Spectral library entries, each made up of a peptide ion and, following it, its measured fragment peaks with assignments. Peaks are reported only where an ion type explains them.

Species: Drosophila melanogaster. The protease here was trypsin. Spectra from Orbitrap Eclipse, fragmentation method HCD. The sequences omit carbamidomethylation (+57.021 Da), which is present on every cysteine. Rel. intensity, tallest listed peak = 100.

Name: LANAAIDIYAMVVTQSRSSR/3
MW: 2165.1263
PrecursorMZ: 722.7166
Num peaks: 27
157.133 25 a2
158.092 8 y1-NH3
175.119 8 y1
185.128 27 b2
257.124 26 int(ANA)
299.172 23 b3
328.161 9 int(ANAA)
342.213 8 a4
370.208 17 b4
424.219 10 b5-NH3
441.246 9 b5
460.752 10 y8++
611.320 11 y11++
692.852 32 y12++
749.394 56 y13++
806.908 92 y14++
863.449 86 y15++
863.951 100 y15++ isotope
898.967 93 y16++
903.462 11 y8-NH3
920.494 9 y8
934.486 42 y17++
982.996 11 y18-NH3++
991.506 48 y18++
992.008 66 y18++ isotope
1002.528 8 y9-NH3
1027.026 21 y19++
Confidence: 99%

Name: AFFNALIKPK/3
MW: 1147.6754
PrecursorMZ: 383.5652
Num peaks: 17
120.081 100 imm(F)
129.102 21 y1-H2O
130.086 2 y1-NH3
147.113 3 y1
191.118 27 a2
219.113 3 b2
226.155 9 y2-H2O
244.165 27 y2
298.213 2 int(ALI)
299.172 9 int(NAL)
333.156 7 int(FNA)
372.261 10 y3
412.256 2 int(NALI)
485.344 8 y4
598.428 6 y5
766.482 3 y7-NH3
783.507 6 y7
Confidence: 99%

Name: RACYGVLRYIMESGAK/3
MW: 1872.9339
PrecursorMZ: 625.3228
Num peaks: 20
200.139 8 y2-H2O
216.098 8 int(SGA)
218.150 13 y2
275.172 9 y3
362.204 21 y4
488.761 12 b8++
608.262 8 b5
619.316 11 prec-H2O+++
619.645 21 prec-NH3+++
622.286 8 y6
692.355 21 b11++
707.329 13 b6
756.876 47 b12++
800.398 12 b13++
814.905 25 y14-H2O++
819.900 8 b14-H2O++
820.398 11 b14-H2O++ isotope
828.903 76 b14++
850.423 100 y15-H2O++
864.421 51 b15++
Confidence: 90%

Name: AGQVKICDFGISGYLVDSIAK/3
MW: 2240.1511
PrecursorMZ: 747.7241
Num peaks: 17
200.139 24 y2-H2O
201.123 22 y2-NH3
218.150 14 y2
257.125 20 b3
258.145 11 y5-H2O++
308.124 16 int(SGY)
356.193 17 b4
418.266 20 y4
533.293 21 y5
632.361 51 y6
745.446 47 y7
872.429 23 b8
908.508 29 y8
965.530 54 y9
1052.562 100 y10
1076.519 71 b10
1222.659 12 y12
Confidence: 99%